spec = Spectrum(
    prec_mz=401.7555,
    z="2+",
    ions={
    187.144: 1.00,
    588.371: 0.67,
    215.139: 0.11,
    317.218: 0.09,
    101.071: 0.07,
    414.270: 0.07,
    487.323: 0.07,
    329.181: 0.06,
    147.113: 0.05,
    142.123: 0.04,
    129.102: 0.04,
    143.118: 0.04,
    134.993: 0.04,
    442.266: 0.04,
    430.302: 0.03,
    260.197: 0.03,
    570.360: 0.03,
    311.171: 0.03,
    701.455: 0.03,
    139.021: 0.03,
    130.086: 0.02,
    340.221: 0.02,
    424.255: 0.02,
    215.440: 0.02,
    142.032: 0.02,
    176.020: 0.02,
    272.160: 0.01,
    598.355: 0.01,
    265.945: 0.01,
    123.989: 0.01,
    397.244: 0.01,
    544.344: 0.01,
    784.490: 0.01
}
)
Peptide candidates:
* TITGLGLK, 99%
Mods: none | Elemental formula: C36H67N9O11 | Calculated monoisotopic mass: 801.4960 Da | Intensity explained: 81% | Bond coverage: 7 of 7 | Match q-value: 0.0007 | Source protein: Large ribosomal subunit protein bL12 (rplL, P23349) | Residues: 82-89 | Taxon: Synechocystis sp. | Measured neutral mass: 801.496 Da | Stretches of unproven order: none
Assigned peaks:
187.144,a2
588.371,y6
215.139,b2
317.218,y3
487.323,y5
329.181,internal TGLG
147.113,y1
129.102,y1-H2O
430.302,y4
260.197,y2
570.360,y6-H2O
701.455,y7
130.086,y1-NH3
272.160,internal ITG

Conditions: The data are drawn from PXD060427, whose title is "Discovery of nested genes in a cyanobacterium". This one is from Synechocystis sp. PCC 6803. The study combined ribosome profiling and deep proteomics to identify nested genes in the cyanobacterium Synechocystis sp. PCC 6803. FLAG-tagged proteins, including nested-gene products and their host-gene products, with sfGFP-FLAG as control, were expressed from a rhamnose-inducible plasmid and subjected to anti-FLAG co-immunoprecipitation in triplicate. Recorded for this sample: strain: PCC 6803 wild type; material: cells; genotype: wild type carrying rhamnose-inducible FLAG-tagged protein plasmid; medium: CD medium, high-density cultivation; time: 24 h after rhamnose induction; extract: anti-FLAG co-immunoprecipitation eluate. The protein sample was treated with trypsin for digestion. The experiment used Q Exactive HF as its mass spectrometer. Fragment peaks have been charge-reduced to 1+ wherever their charge could be determined.